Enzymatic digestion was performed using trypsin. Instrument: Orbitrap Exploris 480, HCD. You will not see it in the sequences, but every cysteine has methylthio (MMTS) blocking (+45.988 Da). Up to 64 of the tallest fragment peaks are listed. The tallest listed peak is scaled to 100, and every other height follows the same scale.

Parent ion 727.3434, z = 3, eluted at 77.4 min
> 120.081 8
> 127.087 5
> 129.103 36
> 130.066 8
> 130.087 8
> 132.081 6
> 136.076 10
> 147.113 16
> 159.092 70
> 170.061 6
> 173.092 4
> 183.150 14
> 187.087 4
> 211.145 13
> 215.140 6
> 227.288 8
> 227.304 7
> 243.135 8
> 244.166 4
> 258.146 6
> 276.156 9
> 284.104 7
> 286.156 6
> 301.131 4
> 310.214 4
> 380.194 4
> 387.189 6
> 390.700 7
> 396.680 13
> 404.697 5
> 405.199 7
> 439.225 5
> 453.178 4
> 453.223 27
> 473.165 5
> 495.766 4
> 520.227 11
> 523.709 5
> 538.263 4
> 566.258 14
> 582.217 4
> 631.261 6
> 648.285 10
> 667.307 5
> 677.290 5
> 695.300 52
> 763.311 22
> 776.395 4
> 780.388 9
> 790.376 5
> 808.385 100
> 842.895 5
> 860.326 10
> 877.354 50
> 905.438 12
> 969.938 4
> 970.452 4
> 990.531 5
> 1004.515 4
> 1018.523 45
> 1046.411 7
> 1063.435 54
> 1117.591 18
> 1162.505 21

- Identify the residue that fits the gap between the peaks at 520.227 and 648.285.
  The gap equals 128.058 and corresponds to glutamine (Q), which has a residue mass of 128.059.

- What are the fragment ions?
  y1-H2O: 129.103
y1-NH3: 130.087
y1: 147.113
Imm-W: 159.092
IP-CO internal: 183.150
IP internal: 211.145
a2: 215.140
b2: 243.135
y2-H2O: 258.146
y2: 276.156
VW internal: 286.156
WN internal: 301.131
PIV internal: 310.214
HEI internal: 380.194
y3-H2O: 387.189
b7 2+: 404.697
y3: 405.199
EADH internal: 453.178
b8 2+: 453.223
NDQD internal: 473.165
y4: 520.227
y8-NH3 2+: 523.709
a5: 538.263
b5: 566.258
y5-NH3: 631.261
y5: 648.285
a6: 667.307
b6-H2O: 677.290
b6: 695.300
y6: 763.311
a7: 780.388
b7-H2O: 790.376
b7: 808.385
y7-NH3: 860.326
y7: 877.354
b8: 905.438
a9: 990.531
b9: 1018.523
y8-NH3: 1046.411
y8: 1063.435
b10: 1117.591
y9: 1162.505

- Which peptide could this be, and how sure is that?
  - LEADHEIPIVWNDQDEEK (confidence 99%)

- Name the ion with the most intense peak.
  The signal at m/z 808.385 corresponds to b7, namely the first 7 residues (LEADHEI), charge 1+.

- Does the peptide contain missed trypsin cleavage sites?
  No missed sites.

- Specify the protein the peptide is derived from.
  CCHC-type domain-containing protein (AN1_LOCUS14673, A0A654FI58), residues 100 to 117 (shared; other genes: 3).

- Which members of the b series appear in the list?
  b2, b5, b6, b7, b8, b9 and b10.